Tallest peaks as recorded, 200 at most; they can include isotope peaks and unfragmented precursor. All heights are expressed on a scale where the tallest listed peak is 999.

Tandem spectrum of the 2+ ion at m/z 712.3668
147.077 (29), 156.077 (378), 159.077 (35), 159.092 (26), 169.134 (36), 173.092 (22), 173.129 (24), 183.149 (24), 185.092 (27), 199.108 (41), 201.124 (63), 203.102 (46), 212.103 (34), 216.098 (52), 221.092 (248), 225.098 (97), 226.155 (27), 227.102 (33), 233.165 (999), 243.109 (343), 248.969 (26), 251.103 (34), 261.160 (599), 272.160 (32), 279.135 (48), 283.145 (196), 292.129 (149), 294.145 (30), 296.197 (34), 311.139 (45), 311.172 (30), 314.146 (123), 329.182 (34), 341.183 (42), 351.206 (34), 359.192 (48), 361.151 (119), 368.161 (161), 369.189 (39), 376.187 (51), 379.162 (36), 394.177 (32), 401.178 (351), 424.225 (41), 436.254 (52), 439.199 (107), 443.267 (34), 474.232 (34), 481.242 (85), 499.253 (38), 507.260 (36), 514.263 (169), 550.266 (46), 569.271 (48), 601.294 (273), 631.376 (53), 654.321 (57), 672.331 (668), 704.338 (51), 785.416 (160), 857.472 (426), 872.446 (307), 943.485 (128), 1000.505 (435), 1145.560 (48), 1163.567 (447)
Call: IFYGASIASLSASH - high
Molecular formula: C65H98N16O20 | Calculated monoisotopic mass: 1422.7143 Da | Share of listed intensity explained: 80% | Bonds covered: 12 of 13 | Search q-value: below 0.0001 | Precursor neutral mass: 1422.719 Da | Stretches of unproven order: I1-F2
Fragment annotation: 233.165 a2 | 672.331 y7 | 261.160 b2 | 1163.567 y12 | 1000.505 y11 | 156.077 y1 | 401.178 y4 | 243.109 y2 | 872.446 y9 | 601.294 y6 | 221.092 internal-YG | 283.145 internal-FY-CO | 514.263 y5 | 368.161 internal-FYG | 785.416 y8 | 292.129 internal-YGA | 943.485 y10 | 314.146 y3 | 439.199 internal-FYGA | 225.098 y2-H2O | 481.242 b4 | 201.124 internal-SI | 654.321 y7-H2O | 216.098 internal-GAS | 359.192 internal-SIAS | 1145.560 y12-H2O | 311.139 internal-FY | 424.225 b3 | 379.162 internal-YGAS | 159.077 internal-AS | 329.182 internal-GASI | 272.160 internal-ASI | 173.129 internal-SI-CO

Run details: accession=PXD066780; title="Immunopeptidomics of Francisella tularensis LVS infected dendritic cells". The samples were not digested with a protease. Spectra from Q Exactive.